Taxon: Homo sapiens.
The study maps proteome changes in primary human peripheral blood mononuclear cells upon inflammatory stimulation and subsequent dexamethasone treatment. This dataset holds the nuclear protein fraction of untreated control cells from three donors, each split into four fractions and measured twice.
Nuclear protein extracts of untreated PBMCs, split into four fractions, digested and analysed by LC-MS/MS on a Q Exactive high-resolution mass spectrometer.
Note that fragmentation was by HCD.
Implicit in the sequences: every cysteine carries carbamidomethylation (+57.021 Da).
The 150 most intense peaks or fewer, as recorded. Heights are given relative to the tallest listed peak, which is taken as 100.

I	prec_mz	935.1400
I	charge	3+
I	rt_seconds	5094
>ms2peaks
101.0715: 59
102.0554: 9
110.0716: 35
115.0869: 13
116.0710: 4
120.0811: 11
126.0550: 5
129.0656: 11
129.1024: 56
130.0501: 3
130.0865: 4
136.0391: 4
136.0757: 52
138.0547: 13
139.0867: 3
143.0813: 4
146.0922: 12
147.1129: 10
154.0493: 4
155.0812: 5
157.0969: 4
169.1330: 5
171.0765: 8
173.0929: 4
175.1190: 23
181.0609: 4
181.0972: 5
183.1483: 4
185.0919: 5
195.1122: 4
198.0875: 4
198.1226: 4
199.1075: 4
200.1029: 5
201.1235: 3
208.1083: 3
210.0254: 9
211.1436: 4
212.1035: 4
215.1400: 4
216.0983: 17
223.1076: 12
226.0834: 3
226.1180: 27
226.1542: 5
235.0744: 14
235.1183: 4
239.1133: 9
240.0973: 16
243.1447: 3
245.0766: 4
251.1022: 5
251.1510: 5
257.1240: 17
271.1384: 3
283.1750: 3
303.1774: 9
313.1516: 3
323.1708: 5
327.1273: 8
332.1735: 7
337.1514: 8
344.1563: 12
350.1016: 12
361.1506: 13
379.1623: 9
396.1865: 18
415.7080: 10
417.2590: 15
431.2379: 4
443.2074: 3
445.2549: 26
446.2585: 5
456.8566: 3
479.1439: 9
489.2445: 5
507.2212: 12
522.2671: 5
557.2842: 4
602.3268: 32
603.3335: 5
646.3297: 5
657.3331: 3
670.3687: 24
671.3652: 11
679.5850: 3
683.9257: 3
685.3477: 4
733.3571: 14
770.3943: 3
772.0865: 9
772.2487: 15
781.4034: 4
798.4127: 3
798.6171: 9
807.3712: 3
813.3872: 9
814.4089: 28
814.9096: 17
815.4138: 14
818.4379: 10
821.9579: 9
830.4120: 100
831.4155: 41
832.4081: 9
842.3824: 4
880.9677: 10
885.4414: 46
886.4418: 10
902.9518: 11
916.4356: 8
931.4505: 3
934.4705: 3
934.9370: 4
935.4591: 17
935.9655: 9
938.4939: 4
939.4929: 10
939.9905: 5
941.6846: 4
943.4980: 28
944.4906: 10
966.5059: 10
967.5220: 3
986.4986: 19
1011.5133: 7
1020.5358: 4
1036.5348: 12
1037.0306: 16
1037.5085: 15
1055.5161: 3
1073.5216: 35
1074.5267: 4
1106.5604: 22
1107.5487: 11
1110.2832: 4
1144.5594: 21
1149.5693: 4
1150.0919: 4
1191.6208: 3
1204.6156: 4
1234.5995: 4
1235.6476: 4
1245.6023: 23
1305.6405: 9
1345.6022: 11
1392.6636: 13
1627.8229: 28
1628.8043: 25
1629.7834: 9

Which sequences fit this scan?
YSQQPQPPHLPPQAQYLPSQSQQR
Confidence in the match: secure, 99%

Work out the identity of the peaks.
[(101.0715, "imm(Q)"), (110.0716, "imm(H)"), (136.0757, "imm(Y)"), (175.1190, "y1+"), (223.1076, "a2+"), (251.1022, "b2+"), (303.1774, "y2+"), (313.1516, "int PSQ"), (323.1708, "int PQP"), (332.1735, "int PPH"), (344.1563, "int SQQ"), (361.1506, "b3-H2O+"), (379.1623, "b3+"), (415.7080, "y7++"), (431.2379, "y3+"), (445.2549, "int PPHL"), (446.2585, "int PPHL iso1"), (507.2212, "b4+"), (522.2671, "int PPQAQ"), (557.2842, "int PQPPH"), (646.3297, "y5+"), (670.3687, "int PQPPHL"), (733.3571, "y6+"), (813.3872, "y7-NH3+"), (814.4089, "y14++"), (814.9096, "y14++ iso1"), (815.4138, "y14++ iso2"), (830.4120, "y7+"), (831.4155, "y7+ iso1"), (939.4929, "y16++"), (939.9905, "y16++ iso1"), (943.4980, "y8+"), (1036.5348, "y18++"), (1037.0306, "y18++ iso1"), (1106.5604, "y9+"), (1204.6156, "y21-NH3++"), (1234.5995, "y10+"), (1305.6405, "y11+"), (1627.8229, "y14+")]

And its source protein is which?
AT-rich interactive domain-containing protein 1B (ARID1B, Q8NFD5), residues 684 to 707.

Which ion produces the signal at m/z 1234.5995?
The peak at m/z 1234.5995 is y10+: the last 10 residues (QYLPSQSQQR), charge 1+.

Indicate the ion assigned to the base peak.
Ion y7+ is the peak at m/z 830.4120: the last 7 residues (PSQSQQR), charge 1+.